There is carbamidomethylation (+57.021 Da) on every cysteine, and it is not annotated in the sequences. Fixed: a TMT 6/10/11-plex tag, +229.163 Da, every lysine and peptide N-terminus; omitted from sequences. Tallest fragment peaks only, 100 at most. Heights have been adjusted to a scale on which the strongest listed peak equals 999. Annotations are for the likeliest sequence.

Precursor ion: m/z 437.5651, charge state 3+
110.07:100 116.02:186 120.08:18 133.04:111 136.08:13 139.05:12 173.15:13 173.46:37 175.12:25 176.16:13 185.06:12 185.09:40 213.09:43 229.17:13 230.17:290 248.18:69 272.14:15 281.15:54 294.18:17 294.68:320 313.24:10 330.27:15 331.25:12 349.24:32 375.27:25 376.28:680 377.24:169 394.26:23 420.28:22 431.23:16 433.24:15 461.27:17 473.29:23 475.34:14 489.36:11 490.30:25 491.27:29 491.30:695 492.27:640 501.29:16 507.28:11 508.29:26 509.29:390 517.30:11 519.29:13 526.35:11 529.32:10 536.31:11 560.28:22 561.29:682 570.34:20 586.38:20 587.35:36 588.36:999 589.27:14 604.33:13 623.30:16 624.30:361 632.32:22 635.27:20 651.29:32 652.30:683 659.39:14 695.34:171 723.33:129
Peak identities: y1 +K = 376.28, y2 +D = 491.30, y3 +P = 588.36, y3++ = 294.68, y4 +A = 659.39, b1 +F = 377.24, b2 +D = 492.27, b3 +C = 652.30, b4 +A = 723.33, y2-H2O = 473.29, y3-H2O = 570.34, a1 = 349.24, a3 = 624.30, a4 = 695.34, int(PD-CO) = 185.09, int(PD) = 213.09, imm F = 120.08, imm C(cam) = 133.04, whole tag = 230.17
Sequence: FDCAPDK
Probability: 0.99
Other candidates: none close
Theoretical neutral mass: 1309.6742 Da; Error: -0.6 ppm; Intensity explained: 71%; Backbone bonds with an ion: 6 of 6; Source protein: Lysosomal alpha-glucosidase (GAA, P10253); Protein positions: 90-96; Organism: Homo sapiens

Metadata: Organism: Homo sapiens. Conditions of this sample: material: sperm from semen; clinical group: normal. The proteins had been digested by trypsin. Spectra were acquired by HCD fragmentation; the instrument was Orbitrap Fusion.